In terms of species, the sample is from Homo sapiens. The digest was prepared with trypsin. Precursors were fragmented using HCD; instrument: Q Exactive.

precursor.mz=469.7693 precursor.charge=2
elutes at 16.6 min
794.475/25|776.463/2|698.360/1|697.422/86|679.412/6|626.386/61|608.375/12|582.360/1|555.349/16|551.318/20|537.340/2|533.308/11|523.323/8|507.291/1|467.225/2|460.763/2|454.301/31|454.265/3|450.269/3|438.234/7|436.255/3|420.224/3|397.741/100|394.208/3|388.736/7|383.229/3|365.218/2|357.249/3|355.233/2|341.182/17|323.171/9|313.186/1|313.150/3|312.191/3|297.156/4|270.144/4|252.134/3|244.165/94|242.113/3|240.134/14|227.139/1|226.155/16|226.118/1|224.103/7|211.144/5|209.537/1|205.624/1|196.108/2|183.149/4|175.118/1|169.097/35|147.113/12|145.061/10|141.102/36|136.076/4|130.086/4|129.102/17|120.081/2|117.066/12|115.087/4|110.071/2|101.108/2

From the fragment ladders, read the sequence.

The precursor's neutral mass is 937.524 Da, given m/z 469.7693 and charge 2+.

y ions: C-terminus first, starting mass water plus a proton (19.018):
y1 147.113: +128.095 = K
y2 244.165: +97.052 = P
y3 357.249: +113.084 = L/I
y4 454.301: +97.052 = P
y5 555.349: +101.048 = T
y6 626.386: +71.037 = A
y7 697.422: +71.036 = A
y8 794.475: +97.053 = P
Subtract the last y ion from the whole peptide (MH+): 144.06 = a gap that may be G + S (this step gives no order)

In the b series, reading runs from the N-terminus and begins at a proton (1.007):
b2 145.061: +144.054 = a gap that may be G + S (this step gives no order)
b3 242.113: +97.052 = P
b4 313.150: +71.037 = A

Result: {144.054}PAATPLPK, incomplete where a mass is shown. I and L are not distinguished.

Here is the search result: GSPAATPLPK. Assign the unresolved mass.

- GS: calculated 144.053, observed 144.054
Its calculated mass is 937.523 Da, and the precursor gives 937.524.

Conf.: 0.99
Explained peaks: 101.108 -> imm(K); 117.066 -> a2; 129.102 -> y1-18; 130.086 -> y1-17; 141.102 -> int PA-28; 145.061 -> b2; 147.113 -> y1; 169.097 -> int PA; 183.149 -> int PL-28; 211.144 -> int PL; 224.103 -> b3-18; 226.155 -> y2-18; 227.139 -> y2-17; 240.134 -> int PAA; 242.113 -> b3; 244.165 -> y2; 252.134 -> int ATP-18; 270.144 -> int ATP; 312.191 -> int TPL; 313.150 -> b4; 341.182 -> int PAAT; 357.249 -> y3; 383.229 -> int ATPL; 388.736 -> y8-18^2; 397.741 -> y8^2; 438.234 -> int PAATP; 454.301 -> y4; 460.763 -> prec-18^2; 467.225 -> b6-18; 537.340 -> y5-18; 551.318 -> int PAATPL; 555.349 -> y5; 608.375 -> y6-18; 626.386 -> y6; 679.412 -> y7-18; 697.422 -> y7; 776.463 -> y8-18; 794.475 -> y8